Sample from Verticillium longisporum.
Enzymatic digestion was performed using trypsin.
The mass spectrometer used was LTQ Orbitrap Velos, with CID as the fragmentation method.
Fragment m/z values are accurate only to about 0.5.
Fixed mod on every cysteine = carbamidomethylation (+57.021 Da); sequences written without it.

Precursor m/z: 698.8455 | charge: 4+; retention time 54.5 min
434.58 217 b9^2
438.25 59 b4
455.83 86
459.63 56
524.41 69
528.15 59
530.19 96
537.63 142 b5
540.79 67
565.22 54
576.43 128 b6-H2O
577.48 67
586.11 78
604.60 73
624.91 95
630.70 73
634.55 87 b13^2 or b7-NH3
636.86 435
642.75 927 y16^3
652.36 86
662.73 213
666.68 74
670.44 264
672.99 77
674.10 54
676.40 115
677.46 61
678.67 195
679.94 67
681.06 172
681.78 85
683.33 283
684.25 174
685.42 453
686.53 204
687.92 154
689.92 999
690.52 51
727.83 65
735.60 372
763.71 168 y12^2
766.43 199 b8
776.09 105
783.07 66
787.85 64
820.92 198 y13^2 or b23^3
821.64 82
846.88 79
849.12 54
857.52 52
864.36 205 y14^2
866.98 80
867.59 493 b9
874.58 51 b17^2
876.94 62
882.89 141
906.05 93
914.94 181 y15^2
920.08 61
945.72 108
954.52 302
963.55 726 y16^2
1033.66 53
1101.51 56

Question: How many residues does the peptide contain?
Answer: Length: 25 residues.

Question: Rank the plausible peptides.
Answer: KPVLVGGDTPTSDGYM(ox)LFHDVDVWK
ID confidence: very strong, 99%

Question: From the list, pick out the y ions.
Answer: y12, y14, y15 and y16.